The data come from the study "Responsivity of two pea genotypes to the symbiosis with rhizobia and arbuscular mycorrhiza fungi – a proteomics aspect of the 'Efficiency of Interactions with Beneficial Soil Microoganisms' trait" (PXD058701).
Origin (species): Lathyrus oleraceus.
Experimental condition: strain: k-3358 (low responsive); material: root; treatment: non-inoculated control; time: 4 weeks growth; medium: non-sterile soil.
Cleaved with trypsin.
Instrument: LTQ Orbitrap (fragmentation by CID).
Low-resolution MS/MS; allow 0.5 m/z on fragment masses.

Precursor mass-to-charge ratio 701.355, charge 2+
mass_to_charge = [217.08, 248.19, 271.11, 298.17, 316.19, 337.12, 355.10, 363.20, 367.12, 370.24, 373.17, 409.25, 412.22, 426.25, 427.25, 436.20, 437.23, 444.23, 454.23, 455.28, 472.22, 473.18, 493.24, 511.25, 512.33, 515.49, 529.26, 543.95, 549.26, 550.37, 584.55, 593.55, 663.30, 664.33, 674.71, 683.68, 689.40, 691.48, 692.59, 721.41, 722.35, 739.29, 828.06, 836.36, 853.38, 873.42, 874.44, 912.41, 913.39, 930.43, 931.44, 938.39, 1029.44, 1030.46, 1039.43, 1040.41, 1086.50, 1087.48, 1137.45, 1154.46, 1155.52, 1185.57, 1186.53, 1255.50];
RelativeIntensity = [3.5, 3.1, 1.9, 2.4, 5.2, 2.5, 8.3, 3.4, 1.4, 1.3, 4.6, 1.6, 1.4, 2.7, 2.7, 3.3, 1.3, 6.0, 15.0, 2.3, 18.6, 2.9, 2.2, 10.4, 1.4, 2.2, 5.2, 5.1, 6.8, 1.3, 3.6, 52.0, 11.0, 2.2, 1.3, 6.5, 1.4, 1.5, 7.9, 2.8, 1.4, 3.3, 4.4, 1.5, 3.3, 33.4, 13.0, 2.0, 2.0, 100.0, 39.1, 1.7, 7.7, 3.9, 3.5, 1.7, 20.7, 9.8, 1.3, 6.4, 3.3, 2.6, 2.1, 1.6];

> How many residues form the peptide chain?
13 amino acid residues.

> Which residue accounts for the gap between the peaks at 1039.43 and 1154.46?
gap=115.03; residue=aspartate (D); residue mass=115.03

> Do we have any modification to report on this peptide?
No, none.

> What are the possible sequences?
SEVGVGPINWDTK (prob. 0.99)

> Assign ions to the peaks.
217.08 is b2; 248.19 is y2; 298.17 is b3-18; 316.19 is b3; 355.10 is b4-18; 363.20 is y3; 373.17 is b4; 444.23 is a5; 454.23 is b5-18; 455.28 is b5-18 13C; 472.22 is b5; 473.18 is b5 13C; 511.25 is b6-18; 512.33 is b6-18 13C; 515.49 is y9^2; 529.26 is b6; 543.95 is y10^2; 549.26 is y4; 550.37 is y4 13C; 593.55 is y11^2; 663.30 is y5; 664.33 is y5 13C; 721.41 is b8-18; 722.35 is b8-18 13C; 739.29 is b8; 836.36 is b9-17; 853.38 is b9; 873.42 is y7; 874.44 is y7 13C; 912.41 is y8-18; 930.43 is y8; 931.44 is y8 13C; 1029.44 is y9; 1030.46 is y9 13C; 1039.43 is b10; 1040.41 is b10 13C; 1086.50 is y10; 1087.48 is y10 13C; 1154.46 is b11; 1155.52 is b11 13C; 1185.57 is y11; 1186.53 is y11 13C

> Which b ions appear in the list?
b2, b3, b4, b5, b6, b8, b9, b10 and b11.

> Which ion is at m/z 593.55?
m/z 593.55 = y11^2; the last 11 residues (VGVGPINWDTK), charge 2+.

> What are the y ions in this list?
y2, y3, y4, y5, y7, y8, y9, y10 and y11.